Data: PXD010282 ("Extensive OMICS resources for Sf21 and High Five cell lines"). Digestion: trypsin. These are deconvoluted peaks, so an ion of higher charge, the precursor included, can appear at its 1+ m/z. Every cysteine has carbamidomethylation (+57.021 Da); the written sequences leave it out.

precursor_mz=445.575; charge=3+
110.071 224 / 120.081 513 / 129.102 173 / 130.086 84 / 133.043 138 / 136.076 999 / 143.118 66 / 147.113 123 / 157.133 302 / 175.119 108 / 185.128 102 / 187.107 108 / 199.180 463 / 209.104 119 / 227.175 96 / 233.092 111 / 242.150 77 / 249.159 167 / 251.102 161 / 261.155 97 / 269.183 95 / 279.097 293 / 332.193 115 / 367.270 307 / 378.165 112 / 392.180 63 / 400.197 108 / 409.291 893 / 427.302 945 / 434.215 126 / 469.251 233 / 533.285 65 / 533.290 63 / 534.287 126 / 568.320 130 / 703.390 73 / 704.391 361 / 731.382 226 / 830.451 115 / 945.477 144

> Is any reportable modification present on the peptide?
Modifications to report: none.

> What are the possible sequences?
ILYDVYVHANK (0.99)

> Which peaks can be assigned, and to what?
Imm-H at 110.071, y1-H2O at 129.102, y1-NH3 at 130.086, Imm-Y at 136.076, y1 at 147.113, a2 at 199.180, b2 at 227.175, y2 at 261.155, y3 at 332.193, internal YDV at 378.165, internal LYD at 392.180, internal YVH at 400.197, y4 at 469.251, y5 at 568.320, y6 at 731.382, y7 at 830.451, y8 at 945.477

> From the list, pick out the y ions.
y1, y2, y3, y4, y5, y6, y7 and y8.

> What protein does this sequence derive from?
Probable arginine--tRNA ligase, mitochondrial (LOC118263232, A0A9R0CVW5, Spodoptera frugiperda), residues 169 to 179; the same sequence is also encoded elsewhere (other genes: 1).